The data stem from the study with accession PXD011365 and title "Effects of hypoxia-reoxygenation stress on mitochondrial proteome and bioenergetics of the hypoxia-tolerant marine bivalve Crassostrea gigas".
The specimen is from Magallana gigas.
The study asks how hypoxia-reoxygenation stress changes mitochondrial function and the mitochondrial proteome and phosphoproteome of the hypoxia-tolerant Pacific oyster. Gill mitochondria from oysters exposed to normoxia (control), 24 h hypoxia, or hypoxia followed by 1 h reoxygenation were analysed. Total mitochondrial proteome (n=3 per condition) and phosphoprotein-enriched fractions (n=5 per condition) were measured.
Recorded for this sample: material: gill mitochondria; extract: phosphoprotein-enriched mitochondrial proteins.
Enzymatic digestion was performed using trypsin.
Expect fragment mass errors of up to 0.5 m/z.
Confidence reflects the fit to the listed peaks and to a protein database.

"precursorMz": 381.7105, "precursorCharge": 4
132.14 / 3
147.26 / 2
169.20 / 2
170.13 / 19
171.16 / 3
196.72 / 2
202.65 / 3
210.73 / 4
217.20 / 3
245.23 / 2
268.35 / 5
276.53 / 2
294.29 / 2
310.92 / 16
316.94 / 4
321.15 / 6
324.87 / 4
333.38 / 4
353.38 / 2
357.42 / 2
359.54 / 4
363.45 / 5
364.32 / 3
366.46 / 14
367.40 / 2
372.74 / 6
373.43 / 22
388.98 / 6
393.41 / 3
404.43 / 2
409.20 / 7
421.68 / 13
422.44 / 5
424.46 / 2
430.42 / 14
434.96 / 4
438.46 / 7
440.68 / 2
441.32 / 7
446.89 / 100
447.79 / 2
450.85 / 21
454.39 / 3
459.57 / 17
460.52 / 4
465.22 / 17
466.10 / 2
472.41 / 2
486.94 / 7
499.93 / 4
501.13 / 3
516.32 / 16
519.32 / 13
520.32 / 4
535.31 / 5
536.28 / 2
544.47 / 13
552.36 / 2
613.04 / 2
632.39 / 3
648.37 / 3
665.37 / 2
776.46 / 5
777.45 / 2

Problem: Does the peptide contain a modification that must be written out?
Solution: None.

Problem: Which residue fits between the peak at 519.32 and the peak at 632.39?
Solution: The two peaks differ by 113.07; this matches leucine or isoleucine (L/I), residue mass 113.08.

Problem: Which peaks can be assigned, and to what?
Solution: y(1) = 147.26, y(4) = 519.32, y(5) = 632.39, y(6)(2+) = 366.46, y(7)(2+) = 430.42, y(8)(2+) = 486.94, y(9)(2+) = 544.47, y(10)(2+) = 613.04, b(5) = 665.37, y(7)-18(2+) or y(7)-17(2+) = 421.68, b(7)(2+) or y(11)(3+) = 446.89, y(4)+i = 520.32

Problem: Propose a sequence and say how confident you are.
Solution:
  WIHDLQVIDKEK, 99%

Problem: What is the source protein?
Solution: Deferrochelatase/peroxidase YfeX (A0A8W8IQC9), residues 247 to 258; it is shared, with other genes numbering 9.

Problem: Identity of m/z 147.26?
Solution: The m/z 147.26 peak is y(1), meaning the last residue (K), charge 1+.

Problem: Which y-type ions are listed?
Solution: y1, y4, y5, y6, y7, y8, y9 and y10.

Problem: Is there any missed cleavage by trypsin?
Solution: n = 1; after K10.